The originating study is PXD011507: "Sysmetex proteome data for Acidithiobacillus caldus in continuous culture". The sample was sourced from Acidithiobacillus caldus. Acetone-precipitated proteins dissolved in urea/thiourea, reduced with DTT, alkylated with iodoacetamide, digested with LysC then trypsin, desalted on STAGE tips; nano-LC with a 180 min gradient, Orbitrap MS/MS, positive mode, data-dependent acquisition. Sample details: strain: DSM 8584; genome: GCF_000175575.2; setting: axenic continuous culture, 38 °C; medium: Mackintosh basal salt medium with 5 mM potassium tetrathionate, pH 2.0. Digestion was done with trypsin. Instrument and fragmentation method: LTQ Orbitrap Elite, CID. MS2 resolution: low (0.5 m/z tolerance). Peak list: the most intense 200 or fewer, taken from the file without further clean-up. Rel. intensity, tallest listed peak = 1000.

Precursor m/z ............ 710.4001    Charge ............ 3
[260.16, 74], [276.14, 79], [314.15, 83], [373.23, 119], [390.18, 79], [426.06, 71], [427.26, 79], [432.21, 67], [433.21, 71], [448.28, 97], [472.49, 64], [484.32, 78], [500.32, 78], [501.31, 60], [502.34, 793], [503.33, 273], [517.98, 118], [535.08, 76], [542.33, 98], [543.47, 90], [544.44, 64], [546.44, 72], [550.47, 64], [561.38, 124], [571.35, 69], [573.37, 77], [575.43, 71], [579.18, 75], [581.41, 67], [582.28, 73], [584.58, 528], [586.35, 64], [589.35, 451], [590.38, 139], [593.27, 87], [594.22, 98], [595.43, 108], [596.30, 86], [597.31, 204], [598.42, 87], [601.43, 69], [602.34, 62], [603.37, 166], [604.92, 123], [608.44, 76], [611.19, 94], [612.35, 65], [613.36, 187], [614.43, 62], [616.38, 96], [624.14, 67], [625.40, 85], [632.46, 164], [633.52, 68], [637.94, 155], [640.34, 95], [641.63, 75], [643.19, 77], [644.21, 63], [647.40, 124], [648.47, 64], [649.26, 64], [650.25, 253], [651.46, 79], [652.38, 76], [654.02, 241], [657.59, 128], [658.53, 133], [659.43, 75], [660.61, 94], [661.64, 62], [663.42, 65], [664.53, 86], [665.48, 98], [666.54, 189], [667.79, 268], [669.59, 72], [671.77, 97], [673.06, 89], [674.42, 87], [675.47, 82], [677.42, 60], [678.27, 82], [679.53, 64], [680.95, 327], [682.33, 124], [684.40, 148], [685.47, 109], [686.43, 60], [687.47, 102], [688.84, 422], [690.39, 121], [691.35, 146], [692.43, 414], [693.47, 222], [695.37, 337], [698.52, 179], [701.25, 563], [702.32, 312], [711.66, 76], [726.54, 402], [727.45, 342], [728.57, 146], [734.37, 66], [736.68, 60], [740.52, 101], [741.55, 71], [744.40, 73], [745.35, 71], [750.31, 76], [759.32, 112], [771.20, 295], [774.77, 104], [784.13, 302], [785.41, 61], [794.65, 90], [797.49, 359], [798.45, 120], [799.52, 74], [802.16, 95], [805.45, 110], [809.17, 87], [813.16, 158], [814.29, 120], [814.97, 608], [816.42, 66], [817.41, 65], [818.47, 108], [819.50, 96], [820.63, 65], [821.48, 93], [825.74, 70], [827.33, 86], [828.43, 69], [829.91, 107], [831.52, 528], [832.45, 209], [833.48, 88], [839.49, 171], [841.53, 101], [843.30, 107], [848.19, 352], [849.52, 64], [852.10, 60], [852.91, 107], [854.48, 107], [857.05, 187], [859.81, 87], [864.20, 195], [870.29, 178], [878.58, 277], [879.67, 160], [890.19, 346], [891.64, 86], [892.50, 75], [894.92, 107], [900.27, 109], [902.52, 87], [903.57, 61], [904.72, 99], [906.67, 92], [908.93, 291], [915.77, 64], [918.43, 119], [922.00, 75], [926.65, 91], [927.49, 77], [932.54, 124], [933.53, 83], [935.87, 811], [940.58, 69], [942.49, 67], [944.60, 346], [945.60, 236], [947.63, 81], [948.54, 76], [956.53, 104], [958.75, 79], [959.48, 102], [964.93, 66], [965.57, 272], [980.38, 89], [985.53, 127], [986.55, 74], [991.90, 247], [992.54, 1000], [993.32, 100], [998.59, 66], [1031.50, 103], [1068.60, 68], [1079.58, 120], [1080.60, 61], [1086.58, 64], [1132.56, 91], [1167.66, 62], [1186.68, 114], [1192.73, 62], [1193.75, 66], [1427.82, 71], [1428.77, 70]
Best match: AEILDAIAGMTVLELSELIK
Confidence: 99%
Not ruled out: -
Mass error: +3.9 ppm
Share of listed intensity explained: 29%
Bonds covered: 17 of 19
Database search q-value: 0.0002
Organism: Acidithiobacillus caldus
Measured neutral mass: 2128.178 Da
Residues whose order the peaks leave open: A1-I3
Fragment ions:
ion	m/z
y2	260.16
b3	314.15
y3	373.23
b4	427.26
y4	502.34
y4 13C	503.33
b5	542.33
y5-H2O	571.35
b12-H2O++	584.58
y5	589.35
y5 13C	590.38
b6	613.36
b6 13C	614.43
b7	726.54
b15++	771.20
y15++	794.65
b8	797.49
b8 13C	798.45
y7	831.52
y7 13C	832.45
y16++	852.10
b9	854.48
b18++	935.87
y8	944.60
y8 13C	945.60
b10	985.53
b10 13C	986.55
b19++	992.54
b11-H2O	1068.60
b11	1086.58
b12-H2O	1167.66
b14	1427.82
b14 13C	1428.77